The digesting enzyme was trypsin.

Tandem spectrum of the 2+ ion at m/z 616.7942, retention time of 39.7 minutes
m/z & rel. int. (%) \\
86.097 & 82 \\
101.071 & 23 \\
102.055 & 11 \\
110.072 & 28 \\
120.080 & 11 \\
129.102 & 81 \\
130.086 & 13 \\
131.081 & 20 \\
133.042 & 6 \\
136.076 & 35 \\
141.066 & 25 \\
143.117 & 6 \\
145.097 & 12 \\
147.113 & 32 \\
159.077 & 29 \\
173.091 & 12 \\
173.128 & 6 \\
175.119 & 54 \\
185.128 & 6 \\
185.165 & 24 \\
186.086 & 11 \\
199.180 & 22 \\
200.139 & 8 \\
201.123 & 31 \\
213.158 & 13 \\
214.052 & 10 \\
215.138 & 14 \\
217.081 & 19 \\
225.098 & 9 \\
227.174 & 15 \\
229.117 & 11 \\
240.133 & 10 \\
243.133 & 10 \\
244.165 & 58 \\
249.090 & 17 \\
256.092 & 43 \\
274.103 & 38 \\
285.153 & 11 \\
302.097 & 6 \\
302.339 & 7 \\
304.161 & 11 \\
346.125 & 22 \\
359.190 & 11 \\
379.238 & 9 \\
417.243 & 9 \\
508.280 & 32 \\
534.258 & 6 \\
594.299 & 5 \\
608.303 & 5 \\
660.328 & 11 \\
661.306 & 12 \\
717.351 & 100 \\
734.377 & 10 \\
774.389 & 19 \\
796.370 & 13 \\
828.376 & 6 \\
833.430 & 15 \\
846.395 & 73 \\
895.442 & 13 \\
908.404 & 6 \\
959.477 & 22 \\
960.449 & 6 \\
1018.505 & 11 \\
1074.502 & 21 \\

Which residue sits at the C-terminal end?
The residue is arginine (R).

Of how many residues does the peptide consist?
11 residues.

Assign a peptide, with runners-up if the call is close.
GTDLEGNEIER
How sure: near certain
Competing matches: nothing close

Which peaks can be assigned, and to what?
86.097  imm(L/I)
102.055  imm(E)
131.081  a2
141.066  b2-H2O
159.077  b2
175.119  y1
201.123  int. DL-CO
215.138  int. LE-CO
217.081  int. TD
229.117  int. DL
243.133  int. LE
256.092  b3-H2O
274.103  b3
304.161  y2
417.243  y3
660.328  y5
717.351  y6
828.376  y7-H2O
846.395  y7
959.477  y8
1074.502  y9

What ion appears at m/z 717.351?
m/z 717.351 is identified as y6, representing the last 6 residues (GNEIER), charge 1+.